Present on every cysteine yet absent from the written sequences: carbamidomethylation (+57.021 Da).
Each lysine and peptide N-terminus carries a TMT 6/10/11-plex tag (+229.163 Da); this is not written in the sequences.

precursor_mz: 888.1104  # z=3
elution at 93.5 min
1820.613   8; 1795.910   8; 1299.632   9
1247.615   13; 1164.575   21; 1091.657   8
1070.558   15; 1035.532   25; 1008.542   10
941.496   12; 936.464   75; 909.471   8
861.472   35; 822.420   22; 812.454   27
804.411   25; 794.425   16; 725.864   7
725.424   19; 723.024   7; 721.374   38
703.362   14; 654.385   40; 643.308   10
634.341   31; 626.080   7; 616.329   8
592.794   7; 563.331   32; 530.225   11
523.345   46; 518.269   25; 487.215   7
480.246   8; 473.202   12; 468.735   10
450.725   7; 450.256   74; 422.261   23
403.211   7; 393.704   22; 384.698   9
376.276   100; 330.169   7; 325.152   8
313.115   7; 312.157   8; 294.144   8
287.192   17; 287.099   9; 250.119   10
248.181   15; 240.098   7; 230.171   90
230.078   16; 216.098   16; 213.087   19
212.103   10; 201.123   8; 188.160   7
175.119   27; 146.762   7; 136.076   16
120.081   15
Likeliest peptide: GYPSSTNVETVNDGAESAMFK 0.99
Mods: only the fixed ones; Precursor mass error: +3.6 ppm; Share of listed intensity explained: 68%; Bonds covered: 15 of 20; Protein match: Advillin (Avil, O88398); Species: Mus musculus; Observed mass: 2661.309 Da
What each peak is: 120.081 [immonium F]; 136.076 [immonium Y]; 201.123 [internal-TV]; 216.098 [internal-TN]; 230.078 [internal-ND]; 230.171 [intact tag]; 287.099 [internal-NDG]; 287.192 [b1]; 312.157 [internal-VET-H2O]; 330.169 [internal-VET]; 376.276 [y1]; 422.261 [a2]; 450.256 [b2]; 487.215 [internal-PSSTN]; 523.345 [y2]; 592.794 [y9^2]; 616.329 [b4-H2O]; 634.341 [b4]; 654.385 [y3]; 703.362 [b5-H2O]; 721.374 [b5]; 725.424 [y4]; 794.425 [a6]; 804.411 [b6-H2O]; 812.454 [y5]; 822.420 [b6]; 936.464 [b7]; 941.496 [y6]; 1035.532 [b8]; 1164.575 [b9]; 1247.615 [b10-H2O]

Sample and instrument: Species of origin: Mus musculus. Enzyme used for proteolysis: trypsin. The measurements were made on Orbitrap Fusion Lumos.